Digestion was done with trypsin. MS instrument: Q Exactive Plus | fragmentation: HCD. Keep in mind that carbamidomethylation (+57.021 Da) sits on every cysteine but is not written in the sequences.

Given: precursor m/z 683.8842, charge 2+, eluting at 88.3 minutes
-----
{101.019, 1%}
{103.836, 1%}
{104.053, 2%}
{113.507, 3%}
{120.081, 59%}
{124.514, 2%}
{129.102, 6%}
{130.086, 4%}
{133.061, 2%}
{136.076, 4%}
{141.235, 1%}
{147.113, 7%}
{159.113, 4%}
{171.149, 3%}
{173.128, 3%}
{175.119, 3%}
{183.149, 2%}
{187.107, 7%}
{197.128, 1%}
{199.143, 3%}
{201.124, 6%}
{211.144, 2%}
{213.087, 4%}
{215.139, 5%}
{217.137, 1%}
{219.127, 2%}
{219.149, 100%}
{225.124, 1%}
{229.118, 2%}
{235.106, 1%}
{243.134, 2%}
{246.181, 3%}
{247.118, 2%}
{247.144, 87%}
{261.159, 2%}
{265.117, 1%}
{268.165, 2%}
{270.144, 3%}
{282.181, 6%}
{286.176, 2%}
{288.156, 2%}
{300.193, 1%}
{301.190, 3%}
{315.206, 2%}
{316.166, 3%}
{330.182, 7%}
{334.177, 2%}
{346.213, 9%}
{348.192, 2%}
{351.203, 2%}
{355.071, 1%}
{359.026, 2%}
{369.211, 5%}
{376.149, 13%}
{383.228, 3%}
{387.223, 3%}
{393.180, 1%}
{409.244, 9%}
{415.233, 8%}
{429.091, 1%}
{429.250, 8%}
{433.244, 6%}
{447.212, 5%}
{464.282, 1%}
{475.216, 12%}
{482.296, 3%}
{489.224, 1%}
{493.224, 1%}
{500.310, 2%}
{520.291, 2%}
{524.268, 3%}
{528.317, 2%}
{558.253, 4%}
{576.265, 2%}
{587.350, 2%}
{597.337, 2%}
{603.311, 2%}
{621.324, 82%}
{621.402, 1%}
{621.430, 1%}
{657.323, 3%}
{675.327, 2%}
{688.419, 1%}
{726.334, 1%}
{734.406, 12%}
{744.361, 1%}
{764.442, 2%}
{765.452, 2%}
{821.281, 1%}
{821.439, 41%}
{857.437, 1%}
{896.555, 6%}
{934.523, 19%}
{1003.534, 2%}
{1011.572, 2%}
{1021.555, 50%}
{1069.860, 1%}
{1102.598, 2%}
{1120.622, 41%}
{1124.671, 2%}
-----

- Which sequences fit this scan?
  FVVSLSIPDYVK
P(correct): 0.99

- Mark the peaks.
  120.081: F immonium
129.102: y1-H2O
130.086: y1-NH3
136.076: Y immonium
147.113: y1
159.113: int. VS-CO
171.149: int. VV-CO
173.128: int. SL-CO
183.149: int. IP-CO
187.107: int. VS
199.143: int. VV
201.124: int. SL
211.144: int. IP
213.087: int. PD
219.149: a2
246.181: y2
247.144: b2
268.165: int. VVS-H2O
270.144: int. SLS-H2O
282.181: int. VSL-H2O
286.176: int. VVS
288.156: int. SLS
300.193: int. VSL
346.213: b3
376.149: int. PDY
387.223: int. VSLS
409.244: y3
415.233: b4-H2O
433.244: b4
475.216: int. PDYV
524.268: y4
528.317: b5-H2O
603.311: y5-H2O
621.324: y5
734.406: y6
821.439: y7
934.523: y8
1021.555: y9
1120.622: y10